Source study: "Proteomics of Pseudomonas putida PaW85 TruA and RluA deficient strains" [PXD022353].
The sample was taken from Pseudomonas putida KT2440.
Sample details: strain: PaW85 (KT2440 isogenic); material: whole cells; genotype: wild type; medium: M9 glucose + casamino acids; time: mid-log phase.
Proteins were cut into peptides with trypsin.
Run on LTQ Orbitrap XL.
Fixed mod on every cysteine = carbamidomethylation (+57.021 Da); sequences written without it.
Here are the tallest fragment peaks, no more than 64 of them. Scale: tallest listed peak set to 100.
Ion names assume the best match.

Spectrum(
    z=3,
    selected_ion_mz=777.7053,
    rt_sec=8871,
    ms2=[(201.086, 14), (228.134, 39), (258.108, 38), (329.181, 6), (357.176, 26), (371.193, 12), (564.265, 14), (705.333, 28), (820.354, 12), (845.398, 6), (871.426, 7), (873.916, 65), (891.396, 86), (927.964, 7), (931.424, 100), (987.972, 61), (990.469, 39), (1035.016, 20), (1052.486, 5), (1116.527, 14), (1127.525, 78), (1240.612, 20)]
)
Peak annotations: 201.086 = int AE | 228.134 = b3 | 258.108 = int GAE | 329.181 = a4 | 357.176 = b4 | 371.193 = int GAEL | 564.265 = y10++ | 705.333 = y6 | 820.354 = y7 | 845.398 = y15++ | 873.916 = y16++ | 891.396 = y8 | 931.424 = y17++ | 987.972 = y18++ | 990.469 = y9 | 1052.486 = y19++ | 1116.527 = y21++ | 1127.525 = y10 | 1240.612 = y11
Top hit: VGAELDGSQAYIHVADAAEMQR
Confidence in the match: almost certain, 99%
Elemental formula: C98H155N29O35S | Calculated monoisotopic mass: 2330.0961 Da | Error: -0.9 ppm | Backbone bonds with an ion: 12 of 21 | Protein's organism: Pseudomonas putida | Order not fixed by the main ion series: G2-A3, S8-Y11, A17-R22